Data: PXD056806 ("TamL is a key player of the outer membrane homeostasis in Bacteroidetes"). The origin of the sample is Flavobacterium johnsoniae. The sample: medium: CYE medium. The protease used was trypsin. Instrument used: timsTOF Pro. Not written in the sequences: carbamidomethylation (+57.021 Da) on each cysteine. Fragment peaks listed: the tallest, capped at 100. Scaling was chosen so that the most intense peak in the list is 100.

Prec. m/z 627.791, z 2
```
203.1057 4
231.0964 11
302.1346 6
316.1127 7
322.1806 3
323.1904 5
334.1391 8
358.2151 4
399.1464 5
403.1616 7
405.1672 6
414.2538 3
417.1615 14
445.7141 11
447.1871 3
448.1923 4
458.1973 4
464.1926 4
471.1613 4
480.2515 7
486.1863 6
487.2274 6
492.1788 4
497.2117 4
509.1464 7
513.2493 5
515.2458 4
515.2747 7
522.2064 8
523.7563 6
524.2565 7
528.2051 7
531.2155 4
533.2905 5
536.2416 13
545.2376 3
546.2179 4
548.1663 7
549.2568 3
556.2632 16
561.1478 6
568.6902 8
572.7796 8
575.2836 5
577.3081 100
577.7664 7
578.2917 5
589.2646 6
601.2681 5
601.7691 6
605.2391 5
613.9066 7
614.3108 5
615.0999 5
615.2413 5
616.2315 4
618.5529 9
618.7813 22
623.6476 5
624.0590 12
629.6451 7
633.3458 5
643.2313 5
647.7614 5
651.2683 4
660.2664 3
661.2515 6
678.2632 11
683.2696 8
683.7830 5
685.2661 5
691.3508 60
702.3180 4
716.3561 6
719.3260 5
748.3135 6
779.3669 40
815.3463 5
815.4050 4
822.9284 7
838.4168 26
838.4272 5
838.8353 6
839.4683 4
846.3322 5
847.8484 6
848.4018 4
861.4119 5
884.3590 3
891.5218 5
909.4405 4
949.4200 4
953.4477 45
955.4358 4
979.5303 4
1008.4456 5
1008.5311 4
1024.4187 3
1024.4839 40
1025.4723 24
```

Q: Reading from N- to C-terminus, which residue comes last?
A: It is arginine (R).

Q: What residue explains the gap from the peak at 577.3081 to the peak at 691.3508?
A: A gap of 114.0427 fits asparagine (N), residue mass 114.0429.

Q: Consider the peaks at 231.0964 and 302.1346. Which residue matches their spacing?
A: Between the peaks lies a gap of 71.0382, matching alanine (A), for which the residue mass is 71.0371.

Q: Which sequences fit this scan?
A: TEADFNPGTFR (0.99)

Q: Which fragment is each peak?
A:
y5: 577.3081
y6: 691.3508
y8: 953.4477
y9: 1024.4839
y7: 838.4168
precursor-H2O 2+: 618.7813
b4: 417.1615
b6: 678.2632
b2: 231.0964
internal ADF: 334.1391
internal EAD: 316.1127
y4: 480.2515
b3: 302.1346
b6-NH3: 661.2515
b4-H2O: 399.1464
a2: 203.1057
b5-H2O: 546.2179
b6-H2O: 660.2664

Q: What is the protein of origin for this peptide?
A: UvrABC system protein B (uvrB, A0A1J7BRE5), residues 183 to 193.

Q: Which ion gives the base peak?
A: That peak, m/z 577.3081, is y5: the last 5 residues (PGTFR), charge 1+.

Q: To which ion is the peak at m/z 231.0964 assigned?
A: Peak m/z 231.0964 -> b2: the first 2 residues (TE), charge 1+.